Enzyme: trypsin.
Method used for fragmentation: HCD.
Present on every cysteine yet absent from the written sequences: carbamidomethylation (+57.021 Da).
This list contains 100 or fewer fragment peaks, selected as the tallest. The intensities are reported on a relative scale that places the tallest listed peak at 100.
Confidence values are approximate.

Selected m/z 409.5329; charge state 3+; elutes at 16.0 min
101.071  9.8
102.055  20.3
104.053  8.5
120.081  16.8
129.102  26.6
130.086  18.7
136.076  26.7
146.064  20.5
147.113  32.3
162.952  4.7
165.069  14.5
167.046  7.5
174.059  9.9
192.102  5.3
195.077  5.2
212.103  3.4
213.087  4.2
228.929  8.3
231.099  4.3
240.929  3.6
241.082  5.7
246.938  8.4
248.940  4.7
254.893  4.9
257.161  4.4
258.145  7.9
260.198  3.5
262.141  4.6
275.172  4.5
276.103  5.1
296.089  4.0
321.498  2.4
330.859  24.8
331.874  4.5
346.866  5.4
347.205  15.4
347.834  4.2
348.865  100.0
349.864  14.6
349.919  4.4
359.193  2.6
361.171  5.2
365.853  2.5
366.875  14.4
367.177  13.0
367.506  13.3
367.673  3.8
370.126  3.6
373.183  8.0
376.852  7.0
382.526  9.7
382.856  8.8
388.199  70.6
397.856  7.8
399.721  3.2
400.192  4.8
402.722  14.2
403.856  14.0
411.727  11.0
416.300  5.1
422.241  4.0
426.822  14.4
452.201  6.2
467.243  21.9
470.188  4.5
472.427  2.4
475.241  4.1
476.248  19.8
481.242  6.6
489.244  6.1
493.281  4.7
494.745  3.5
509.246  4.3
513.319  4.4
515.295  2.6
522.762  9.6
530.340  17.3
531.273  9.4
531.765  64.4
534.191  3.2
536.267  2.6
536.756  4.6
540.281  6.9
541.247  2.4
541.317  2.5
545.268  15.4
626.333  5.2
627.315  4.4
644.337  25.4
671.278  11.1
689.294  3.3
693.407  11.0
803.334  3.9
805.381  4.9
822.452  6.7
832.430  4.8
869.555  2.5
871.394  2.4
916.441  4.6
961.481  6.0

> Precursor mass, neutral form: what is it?
It comes to 1225.577 Da, via (m/z − 1.00728) × 3.

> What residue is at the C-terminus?
Residue: lysine (K).

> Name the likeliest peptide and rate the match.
{"M(ox)QEEYNRIK": "firm"}

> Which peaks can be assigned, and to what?
immonium Q = 101.071; immonium E = 102.055; immonium M = 104.053; y1-H2O = 129.102; y1-NH3 = 130.086; immonium Y = 136.076; y1 = 147.113; b2-CH4SO = 212.103; y4-NH3++ = 257.161; y2 = 260.198; b2 = 276.103; y5++ = 347.205; precursor-CH4SO+++ = 388.199; y6-H2O++ = 402.722; precursor-NH3+++ = 403.856; y6++ = 411.727; y3 = 416.300; y7-H2O++ = 467.243; b4-CH4SO = 470.188; y7++ = 476.248; y4-NH3 = 513.319; y4 = 530.340; y8-H2O++ = 531.273; y8-NH3++ = 531.765; b4 = 534.191; y8++ = 540.281; y5 = 693.407; y6 = 822.452

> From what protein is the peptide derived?
Myeloid cell nuclear differentiation antigen (MNDA, P41218), residues 39 to 47.